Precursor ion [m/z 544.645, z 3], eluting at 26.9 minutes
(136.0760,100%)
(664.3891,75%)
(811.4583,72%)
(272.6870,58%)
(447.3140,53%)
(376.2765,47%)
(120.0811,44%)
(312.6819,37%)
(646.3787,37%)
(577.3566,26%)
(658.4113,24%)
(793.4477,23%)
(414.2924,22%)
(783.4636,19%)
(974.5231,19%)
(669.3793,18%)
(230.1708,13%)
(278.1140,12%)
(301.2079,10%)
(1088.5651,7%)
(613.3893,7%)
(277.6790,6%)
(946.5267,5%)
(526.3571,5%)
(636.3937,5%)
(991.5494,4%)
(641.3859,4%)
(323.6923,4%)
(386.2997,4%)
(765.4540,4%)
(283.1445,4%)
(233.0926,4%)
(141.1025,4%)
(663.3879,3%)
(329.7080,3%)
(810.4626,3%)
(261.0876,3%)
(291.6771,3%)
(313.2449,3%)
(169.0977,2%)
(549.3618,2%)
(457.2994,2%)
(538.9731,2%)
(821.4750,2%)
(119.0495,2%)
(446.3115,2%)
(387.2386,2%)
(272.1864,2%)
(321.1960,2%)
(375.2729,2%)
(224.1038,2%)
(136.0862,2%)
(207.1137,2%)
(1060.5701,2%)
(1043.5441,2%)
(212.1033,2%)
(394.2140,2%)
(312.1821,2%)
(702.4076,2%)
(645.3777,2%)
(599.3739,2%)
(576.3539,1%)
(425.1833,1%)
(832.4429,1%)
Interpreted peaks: [(136.0760, "Imm-Y"), (664.3891, "b4"), (811.4583, "b5"), (272.6870, "y3++"), (447.3140, "y2"), (376.2765, "y1"), (120.0811, "Imm-F"), (646.3787, "b4-H2O"), (577.3566, "b3"), (658.4113, "y4"), (793.4477, "b5-H2O"), (414.2924, "b2"), (783.4636, "a5"), (974.5231, "b6"), (230.1708, "cleaved tag"), (278.1140, "int. YN"), (301.2079, "b1"), (1088.5651, "b7"), (946.5267, "a6"), (526.3571, "y3-H2O"), (636.3937, "a4"), (641.3859, "y4-NH3"), (386.2997, "a2"), (141.1025, "int. PA-CO"), (329.7080, "y4++"), (169.0977, "int. PA"), (549.3618, "a3"), (538.9731, "p-NH3+++"), (821.4750, "y5"), (321.1960, "y4-NH3++"), (1060.5701, "a7"), (212.1033, "int. NP"), (425.1833, "int. FYN")]
Hits: {"(+229.16)-AIYSFYNPAK(+229.16)": "very strong"}
Modifications: a TMT 6/10/11-plex tag on the N-terminus and a TMT 6/10/11-plex tag on K10
Formula: C73[13C]8H120N14[15N]2O19
Calculated monoisotopic mass: 1630.9125 Da
Matched intensity: 84%
Species: Chlamydomonas reinhardtii
Measured neutral mass: 1630.913 Da
Stretches of unproven order: none

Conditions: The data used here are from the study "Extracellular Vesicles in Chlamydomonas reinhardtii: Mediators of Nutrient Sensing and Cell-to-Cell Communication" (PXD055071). Species: Chlamydomonas reinhardtii. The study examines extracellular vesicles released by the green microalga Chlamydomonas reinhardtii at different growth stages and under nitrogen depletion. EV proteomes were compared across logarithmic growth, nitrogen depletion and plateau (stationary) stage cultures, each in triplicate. Experimental condition: material: extracellular vesicles from culture medium. Proteins were proteolysed with trypsin. The spectra come from Orbitrap Fusion, and fragmentation was by HCD.